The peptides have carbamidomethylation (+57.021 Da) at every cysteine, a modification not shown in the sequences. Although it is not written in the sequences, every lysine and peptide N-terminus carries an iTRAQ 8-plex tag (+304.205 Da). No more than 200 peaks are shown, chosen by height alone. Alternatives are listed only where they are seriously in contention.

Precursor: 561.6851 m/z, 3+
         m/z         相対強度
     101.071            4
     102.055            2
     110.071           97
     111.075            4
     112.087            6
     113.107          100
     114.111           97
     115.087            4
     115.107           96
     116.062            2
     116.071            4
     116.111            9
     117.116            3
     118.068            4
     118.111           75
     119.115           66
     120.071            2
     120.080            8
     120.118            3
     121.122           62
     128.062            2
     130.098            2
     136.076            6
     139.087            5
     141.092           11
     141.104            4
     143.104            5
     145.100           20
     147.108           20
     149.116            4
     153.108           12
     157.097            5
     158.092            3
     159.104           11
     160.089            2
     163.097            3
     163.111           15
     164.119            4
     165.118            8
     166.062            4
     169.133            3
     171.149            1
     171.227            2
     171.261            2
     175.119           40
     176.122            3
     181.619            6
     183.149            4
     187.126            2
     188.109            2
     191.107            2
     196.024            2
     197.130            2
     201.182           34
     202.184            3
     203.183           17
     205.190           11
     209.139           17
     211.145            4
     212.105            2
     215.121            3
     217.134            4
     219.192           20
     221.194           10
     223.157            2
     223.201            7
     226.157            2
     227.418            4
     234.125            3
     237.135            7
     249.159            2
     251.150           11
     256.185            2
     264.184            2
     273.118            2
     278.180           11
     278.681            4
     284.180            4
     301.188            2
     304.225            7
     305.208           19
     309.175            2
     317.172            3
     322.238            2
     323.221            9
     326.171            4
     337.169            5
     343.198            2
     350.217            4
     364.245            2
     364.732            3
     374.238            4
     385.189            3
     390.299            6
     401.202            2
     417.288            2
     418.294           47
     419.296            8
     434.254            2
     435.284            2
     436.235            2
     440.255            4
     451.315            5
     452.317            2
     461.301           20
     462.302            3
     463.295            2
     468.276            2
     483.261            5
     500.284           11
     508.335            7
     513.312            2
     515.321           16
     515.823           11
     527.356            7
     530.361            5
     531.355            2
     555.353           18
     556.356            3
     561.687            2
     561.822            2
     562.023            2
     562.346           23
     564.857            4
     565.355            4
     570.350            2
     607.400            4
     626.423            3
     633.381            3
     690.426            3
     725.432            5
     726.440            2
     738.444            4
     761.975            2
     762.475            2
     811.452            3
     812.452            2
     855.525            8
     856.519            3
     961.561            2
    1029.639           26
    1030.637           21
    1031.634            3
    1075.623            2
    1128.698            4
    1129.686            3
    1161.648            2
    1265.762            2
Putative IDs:
1. IHVPKPLDR, highly likely, 95%
Theoretical neutral mass: 1682.0453 Da
Error: -7.0 ppm
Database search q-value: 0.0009
Protein match: Protein O-glucosyltransferase 3 (POGLUT3, A0A452FHJ0)
Precursor neutral mass: 1682.033 Da
Labelled peaks: 113.107 = tag reporter | 114.111 = tag reporter | 110.071 = imm H | 115.107 = tag reporter | 118.111 = tag reporter | 119.115 = tag reporter | 121.122 = tag reporter | 418.294 = b1 | 175.119 = y1 | 1029.639 = y6 | 1030.637 = y6 iso1 | 555.353 = b2 | 515.321 = y6++ | 278.180 = b2++ | 500.284 = y4 | 515.823 = y6++ iso1 | 116.111 = tag reporter | 855.525 = int(PKPLD) | 419.296 = b1 iso1 | 527.356 = a2 | 390.299 = a1 | 112.087 = imm R-NH3 | 483.261 = y4-NH3 | 1128.698 = y7 | 111.075 = imm H iso1 | 565.355 = y7++ iso1 | 326.171 = int(PLD) | 564.857 = y7++ | 278.681 = b2++ iso1 | 120.118 = tag reporter | 117.116 = tag reporter | 176.122 = y1 iso1 | 1031.634 = y6 iso2 | 633.381 = y8++ | 626.423 = a3 | 158.092 = y1-NH3 | 556.356 = b2 iso1 | 562.023 = precursor+++ iso1 | 561.687 = precursor+++ | 273.118 = y2-NH3 | 1265.762 = y8

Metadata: Sample source (organism): Capra hircus. Peptides were produced with trypsin as the protease. Acquisition instrument: Q Exactive HF.